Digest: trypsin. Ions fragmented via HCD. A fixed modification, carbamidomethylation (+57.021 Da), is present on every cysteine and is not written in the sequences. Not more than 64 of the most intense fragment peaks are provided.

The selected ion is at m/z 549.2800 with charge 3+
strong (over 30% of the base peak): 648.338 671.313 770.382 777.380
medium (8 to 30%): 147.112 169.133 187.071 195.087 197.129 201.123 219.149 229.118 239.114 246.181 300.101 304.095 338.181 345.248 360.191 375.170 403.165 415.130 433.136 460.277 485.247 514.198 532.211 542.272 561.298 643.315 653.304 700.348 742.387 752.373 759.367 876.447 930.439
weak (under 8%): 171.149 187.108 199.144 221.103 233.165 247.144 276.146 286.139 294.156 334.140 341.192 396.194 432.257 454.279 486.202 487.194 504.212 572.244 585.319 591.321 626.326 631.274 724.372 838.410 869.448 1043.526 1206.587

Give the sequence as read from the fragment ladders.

Since the precursor at m/z 549.2800 has charge 3+, its neutral mass is 1644.818 Da.

Starting from water plus a proton (19.018), the y series reads from the C-terminus:
y1 147.112: +128.094 = K
y2 246.181: +99.069 = V
y3 345.248: +99.067 = V
y4 460.277: +115.029 = D
y5 591.321: +131.044 = M
y6 648.338: +57.017 = G
y7 777.380: +129.042 = E
y8 876.447: +99.067 = V
MH+ minus the last y ion: 769.38 = a gap, left open

We read the b series from the N-terminus, starting from a proton (1.007):
b2 239.114: +238.107 = a mass that would fit H + T
b3 338.181: +99.067 = V
b4 485.247: +147.066 = F
b5 542.272: +57.025 = G
b6 671.313: +129.041 = E
b7 770.382: +99.069 = V
b8 869.448: +99.066 = V

Result: [238.107 Da]VFGEVVEGMDVVK, incomplete where a mass is shown.

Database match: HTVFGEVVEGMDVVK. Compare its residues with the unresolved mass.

HT weighs 238.107, for the gap of 238.107.
Whole peptide: calculated 1644.818 Da, measured 1644.818.

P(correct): 99%
Peak assignments:
- 147.112: y1
- 171.149: internal-VV-CO
- 187.071: internal-GE
- 199.144: internal-VV
- 201.123: internal-TV
- 219.149: internal-VF-CO
- 221.103: b2-H2O
- 229.118: internal-EV
- 239.114: b2
- 246.181: y2
- 247.144: internal-VF
- 286.139: internal-GEV
- 304.095: internal-GMD
- 334.140: internal-FGE
- 338.181: b3
- 345.248: y3
- 403.165: internal-GMDV
- 433.136: internal-EGMD
- 460.277: y4
- 485.247: b4
- 542.272: b5
- 591.321: y5
- 643.315: a6
- 648.338: y6
- 653.304: b6-H2O
- 671.313: b6
- 742.387: a7
- 752.373: b7-H2O
- 759.367: y7-H2O
- 770.382: b7
- 777.380: y7
- 869.448: b8
- 876.447: y8